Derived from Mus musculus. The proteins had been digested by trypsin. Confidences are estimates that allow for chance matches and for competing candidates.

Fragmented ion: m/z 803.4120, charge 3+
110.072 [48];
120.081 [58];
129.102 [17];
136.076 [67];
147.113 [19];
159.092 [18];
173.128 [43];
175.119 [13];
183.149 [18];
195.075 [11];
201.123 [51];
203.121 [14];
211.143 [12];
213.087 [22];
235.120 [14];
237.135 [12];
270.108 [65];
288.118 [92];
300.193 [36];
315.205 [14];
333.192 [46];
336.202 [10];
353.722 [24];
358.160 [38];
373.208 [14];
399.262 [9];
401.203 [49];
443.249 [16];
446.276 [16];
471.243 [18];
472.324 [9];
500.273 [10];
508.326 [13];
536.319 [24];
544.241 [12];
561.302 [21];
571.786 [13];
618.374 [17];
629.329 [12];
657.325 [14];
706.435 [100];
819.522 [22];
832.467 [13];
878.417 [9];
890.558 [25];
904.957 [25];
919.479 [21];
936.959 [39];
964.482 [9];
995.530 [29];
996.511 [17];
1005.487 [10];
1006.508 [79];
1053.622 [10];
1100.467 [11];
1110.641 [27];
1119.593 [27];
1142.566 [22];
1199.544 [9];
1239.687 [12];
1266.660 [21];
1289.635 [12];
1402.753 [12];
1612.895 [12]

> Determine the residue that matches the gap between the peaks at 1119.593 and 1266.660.
The gap comes to 147.067. The residue that fits is phenylalanine (F), residue mass 147.068.

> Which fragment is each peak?
147.11: y1 +K; 315.21: y3 +PA; 618.37: y5 +FR; 919.48: y7 +DW; 1006.51: y8 +S; 1119.59: y9 +L; 1266.66: y10 +F; 936.96: y16^2; 1005.49: y17^2 +H; 201.12: b2 +SI; 300.19: b3 +V; 399.26: b4 +V; 536.32: b5 +H; 832.47: b9; 995.53: b10 +Y; 1142.57: b11 +M(ox); 571.79: b11^2; 1289.64: b12 +F; 129.10: y1-18; 904.96: y16-64^2; 173.13: a2; 508.33: a5; 235.12: internal HP; 237.14: internal VH; 336.20: internal VVH; 110.07: imm(H); 120.08: imm(F); 136.08: imm(Y); 159.09: imm(W)

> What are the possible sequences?
SIVVHPAAGYM(ox)FLSDWFRPAK
Posterior probability: 0.99